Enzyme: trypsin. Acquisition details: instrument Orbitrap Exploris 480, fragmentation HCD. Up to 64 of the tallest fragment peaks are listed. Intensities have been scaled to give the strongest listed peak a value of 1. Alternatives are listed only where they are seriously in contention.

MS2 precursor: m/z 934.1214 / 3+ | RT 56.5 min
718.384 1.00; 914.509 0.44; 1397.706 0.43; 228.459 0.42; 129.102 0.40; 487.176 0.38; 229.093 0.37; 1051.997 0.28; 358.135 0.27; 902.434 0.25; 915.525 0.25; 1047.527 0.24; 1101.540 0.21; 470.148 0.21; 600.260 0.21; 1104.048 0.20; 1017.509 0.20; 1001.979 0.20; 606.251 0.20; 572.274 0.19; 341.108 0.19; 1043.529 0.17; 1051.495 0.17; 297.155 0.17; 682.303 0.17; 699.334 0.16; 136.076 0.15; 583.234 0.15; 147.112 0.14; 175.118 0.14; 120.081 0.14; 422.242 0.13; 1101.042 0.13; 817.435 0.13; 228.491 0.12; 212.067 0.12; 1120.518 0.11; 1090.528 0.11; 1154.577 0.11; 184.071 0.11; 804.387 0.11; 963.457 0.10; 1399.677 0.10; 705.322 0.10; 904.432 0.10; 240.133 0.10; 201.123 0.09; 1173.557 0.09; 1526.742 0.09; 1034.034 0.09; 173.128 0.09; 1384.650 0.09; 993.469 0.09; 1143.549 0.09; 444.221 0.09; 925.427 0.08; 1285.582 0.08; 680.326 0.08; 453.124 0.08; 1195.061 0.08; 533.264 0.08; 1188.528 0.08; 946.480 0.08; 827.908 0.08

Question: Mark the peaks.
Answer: 147.11 -> y1, 422.24 -> y3, 718.38 -> y6, 914.51 -> y8, 1397.71 -> y12, 1526.74 -> y13, 1001.98 -> y18++, 1051.50 -> y19++, 1101.04 -> y20++, 229.09 -> b2, 358.14 -> b3, 487.18 -> b4, 600.26 -> b5, 699.33 -> b6, 1090.53 -> b20++, 129.10 -> y1-H2O, 533.26 -> y4-NH3, 1154.58 -> y10-NH3, 993.47 -> y18-NH3++, 212.07 -> b2-NH3, 341.11 -> b3-NH3, 470.15 -> b4-NH3, 583.23 -> b5-NH3, 682.30 -> b6-NH3, 297.16 -> internal-PAQ, 444.22 -> internal-PAQF, 680.33 -> internal-PEQEPV, 120.08 -> Imm-F, 1052.00 -> y19++ isotope, 1101.54 -> y20++ isotope

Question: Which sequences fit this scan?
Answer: NNEELVVSASCKEPEQEPVPAQFQK (0.99)

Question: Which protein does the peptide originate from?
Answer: Zinc finger protein 512 (ZNF512, Q96ME7), residues 530 to 554.